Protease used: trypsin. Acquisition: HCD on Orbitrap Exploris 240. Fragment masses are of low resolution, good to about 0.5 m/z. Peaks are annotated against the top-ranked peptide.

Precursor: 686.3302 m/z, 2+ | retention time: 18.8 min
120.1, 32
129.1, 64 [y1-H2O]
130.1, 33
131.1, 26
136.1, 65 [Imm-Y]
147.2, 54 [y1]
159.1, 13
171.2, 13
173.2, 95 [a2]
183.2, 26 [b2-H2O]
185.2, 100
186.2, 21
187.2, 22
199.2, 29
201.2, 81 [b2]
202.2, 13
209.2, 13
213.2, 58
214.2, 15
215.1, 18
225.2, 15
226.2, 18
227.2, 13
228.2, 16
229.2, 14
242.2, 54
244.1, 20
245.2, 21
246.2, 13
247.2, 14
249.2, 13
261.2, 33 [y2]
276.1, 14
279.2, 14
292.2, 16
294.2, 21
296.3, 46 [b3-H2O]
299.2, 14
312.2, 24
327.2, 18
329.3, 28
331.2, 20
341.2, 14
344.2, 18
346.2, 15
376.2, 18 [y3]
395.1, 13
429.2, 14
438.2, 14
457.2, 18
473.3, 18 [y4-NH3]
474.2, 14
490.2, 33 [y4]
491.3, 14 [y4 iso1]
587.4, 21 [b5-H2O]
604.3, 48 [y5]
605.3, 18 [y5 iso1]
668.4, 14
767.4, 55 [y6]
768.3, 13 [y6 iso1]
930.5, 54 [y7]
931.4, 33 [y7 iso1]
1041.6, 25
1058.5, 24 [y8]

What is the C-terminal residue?
Lysine, K.

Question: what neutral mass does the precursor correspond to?
Neutral mass: 1370.646 Da; formula: (m/z − 1.00728) × 2.

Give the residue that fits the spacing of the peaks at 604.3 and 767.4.
That is a gap of 163.1, so it matches tyrosine (Y) (residue mass 163.1).

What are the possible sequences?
{"ISLQYYNNDNK": 0.99}